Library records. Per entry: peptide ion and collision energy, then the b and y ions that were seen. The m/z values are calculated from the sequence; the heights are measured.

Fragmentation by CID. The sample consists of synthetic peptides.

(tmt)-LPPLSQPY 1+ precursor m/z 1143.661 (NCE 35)
343.254 1 b1
650.444 5 b4
704.361 2 y6
737.476 9 b5
801.414 100 y7
865.534 41 b6
962.587 1 b7

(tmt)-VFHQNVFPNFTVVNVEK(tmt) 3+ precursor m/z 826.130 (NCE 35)
307.187 2 b3++
329.239 5 b1
359.718 8 y4++
371.216 3 b4++
376.276 55 y1
428.237 3 b5++
458.787 3 y6++
477.772 50 b6++
505.318 8 y2
509.311 2 y7++
582.845 5 y8++
599.832 8 b8++
604.387 6 y3
613.366 20 b3
639.866 6 y9++
656.854 18 b9++
730.388 8 b10++
741.424 20 b4
761.927 23 y11++
780.912 35 b11++
811.461 36 y12++
817.498 100 y5
830.446 3 b12++
855.467 12 b5
868.483 9 y13++
879.980 2 b13++
916.567 33 y6
937.002 8 b14++
954.536 41 b6
1001.041 17 y15++
1017.614 26 y7
1051.057 29 b16++
1074.576 6 y16++
1101.604 97 b7
1164.683 11 y8
1198.657 3 b8
1278.725 5 y9
1312.700 3 b9
1375.778 35 y10
1459.768 2 b10
1522.847 8 y11
1659.885 2 b12

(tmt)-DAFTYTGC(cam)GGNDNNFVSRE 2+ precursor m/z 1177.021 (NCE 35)
345.197 14 b1
391.194 4 y3
416.234 11 b2
490.262 7 y4
563.303 23 b3
637.330 7 y5
664.350 21 b4
751.373 6 y6
827.414 23 b5
845.350 2 y15++
865.416 100 y7
895.874 1 y16++
928.461 22 b6
980.443 9 y8
985.483 9 b7
1094.486 13 y9
1103.495 36 b18++
1145.513 22 b8
1151.508 9 y10
1202.535 6 b9
1208.529 17 y11
1259.556 6 b10
1368.560 9 y12
1373.599 10 b11
1425.581 35 y13
1488.626 68 b12
1526.629 30 y14
1602.669 4 b13
1689.692 20 y15
1716.712 6 b14
1790.740 19 y16
1863.781 5 b15
1937.808 10 y17
1962.849 5 b16

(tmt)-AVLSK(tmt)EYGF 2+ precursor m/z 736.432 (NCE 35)
301.207 28 b1
386.171 2 y3
400.276 30 b2
479.328 22 b5++
513.360 23 b3
515.214 3 y4
536.797 2 y7++
543.850 100 b6++
586.332 2 y8++
600.392 11 b4
625.381 49 b7++
653.892 64 b8++
872.472 10 y5
957.650 2 b5
959.504 38 y6
1072.588 35 y7
1086.692 2 b6
1171.656 23 y8
1249.756 2 b7

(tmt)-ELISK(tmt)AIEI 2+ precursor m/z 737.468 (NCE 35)
261.145 1 y2
359.213 12 b1
445.266 1 y4
472.297 12 b2
501.823 5 y7++
515.339 22 b5++
550.858 63 b6++
558.365 2 y8++
585.381 17 b3
607.400 78 b7++
671.921 100 b8++
672.413 59 b4
802.524 6 y5
889.556 18 y6
1002.640 9 y7
1029.671 1 b5
1100.708 2 b6
1115.724 11 y8
1213.792 2 b7

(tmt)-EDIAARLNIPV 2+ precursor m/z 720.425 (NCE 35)
215.139 8 y2
328.223 1 y3
359.213 12 b1
443.253 9 b6++
474.240 72 b2
499.795 3 b7++
556.817 100 b8++
587.324 12 b3
613.359 93 b9++
658.361 17 b4
661.885 19 b10++
729.398 8 b5
782.488 6 y7
853.525 17 y8
885.499 3 b6
966.609 71 y9
998.583 2 b7
1081.636 17 y10
1112.626 10 b8
1225.710 27 b9

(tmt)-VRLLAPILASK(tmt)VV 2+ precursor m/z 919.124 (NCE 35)
329.239 2 b1
440.303 1 b6++
485.340 6 b2
496.845 6 b7++
553.387 3 b8++
574.413 6 y3
598.424 2 b3
632.421 3 b10++
661.445 13 y4
711.508 6 b4
732.482 13 y5
755.008 8 y12++
782.545 13 b5
811.050 100 b11++
845.566 11 y6
860.584 89 b12++
879.598 3 b6
958.650 1 y7
992.682 6 b7
1055.703 26 y8
1105.766 10 b8
1126.740 12 y9
1176.803 13 b9
1239.824 7 y10
1263.835 6 b10
1352.908 9 y11
1509.009 1 y12